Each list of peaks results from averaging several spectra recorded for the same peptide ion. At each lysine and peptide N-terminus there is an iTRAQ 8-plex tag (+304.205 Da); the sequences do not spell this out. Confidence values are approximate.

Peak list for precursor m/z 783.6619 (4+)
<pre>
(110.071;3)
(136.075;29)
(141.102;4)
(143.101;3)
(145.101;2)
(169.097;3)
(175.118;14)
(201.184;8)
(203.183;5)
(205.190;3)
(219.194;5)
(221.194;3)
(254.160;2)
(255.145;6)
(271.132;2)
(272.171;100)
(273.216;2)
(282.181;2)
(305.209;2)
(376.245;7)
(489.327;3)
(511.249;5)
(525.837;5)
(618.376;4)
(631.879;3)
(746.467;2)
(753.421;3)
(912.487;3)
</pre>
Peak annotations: {"y1": 175.118, "y2": 272.171, "b1": 376.245, "b2": 489.327, "b3": 618.376, "b4++": 525.837, "b6++": 631.879, "b9++": 753.421, "b12++": 912.487, "y2-H2O": 254.160, "y2-NH3": 255.145, "internal-PA-CO": 141.102, "internal-PA": 169.097, "internal-LPA": 282.181, "internal-PALND": 511.249, "Imm-Y": 136.075, "intact tag": 305.209}
Potential peptides: {"ALEKPDGGEFGNYYSLPALNDPR": "probable"}
Molecular formula: C127[13C]14H215N35[15N]2O43
Matched intensity: 83%
Backbone bonds with an ion: 9 of 22
Source protein: Aconitate hydratase 1 (ACO1, Q42560)
Species: Arabidopsis thaliana

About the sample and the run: The specimen is from Arabidopsis thaliana. Ions fragmented via HCD.